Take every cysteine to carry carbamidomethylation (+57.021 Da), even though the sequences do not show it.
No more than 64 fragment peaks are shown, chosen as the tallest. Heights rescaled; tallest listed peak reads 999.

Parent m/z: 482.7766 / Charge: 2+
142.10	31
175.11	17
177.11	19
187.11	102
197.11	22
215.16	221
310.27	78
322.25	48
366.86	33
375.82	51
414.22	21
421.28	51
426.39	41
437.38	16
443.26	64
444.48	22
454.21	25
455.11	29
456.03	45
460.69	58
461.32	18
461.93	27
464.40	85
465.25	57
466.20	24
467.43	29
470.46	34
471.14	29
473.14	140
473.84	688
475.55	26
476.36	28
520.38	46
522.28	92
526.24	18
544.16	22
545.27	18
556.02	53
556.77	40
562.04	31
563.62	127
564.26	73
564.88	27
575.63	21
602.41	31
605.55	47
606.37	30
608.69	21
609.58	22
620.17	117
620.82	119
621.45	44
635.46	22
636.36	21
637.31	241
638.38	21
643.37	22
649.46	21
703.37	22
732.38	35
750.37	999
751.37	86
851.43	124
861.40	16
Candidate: ITLDTVFR
Probability: 99%
Next best: nothing close
Elemental formula: C44H73N11O13
Matched intensity: 59%
Precursor neutral mass: 963.539 Da
Residues the ladder does not order: none
Assignments:
175.11  y1
187.11  a2
197.11  b2-H2O
215.16  b2
322.25  y2
421.28  y3
443.26  b4
473.84  precursor-H2O 2+
522.28  y4
526.24  b5-H2O
637.31  y5
638.38  y5 isotope
643.37  b6
732.38  y6-H2O
750.37  y6
751.37  y6 isotope
851.43  y7

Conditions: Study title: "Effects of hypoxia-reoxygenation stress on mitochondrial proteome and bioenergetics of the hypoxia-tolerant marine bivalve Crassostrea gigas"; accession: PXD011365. The analysed material came from Magallana gigas. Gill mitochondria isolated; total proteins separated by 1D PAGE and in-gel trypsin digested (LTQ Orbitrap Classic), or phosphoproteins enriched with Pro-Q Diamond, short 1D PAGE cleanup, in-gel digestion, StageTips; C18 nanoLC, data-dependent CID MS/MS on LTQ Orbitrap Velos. The digestion used trypsin. The fragment scans are low resolution (about ±0.5 m/z).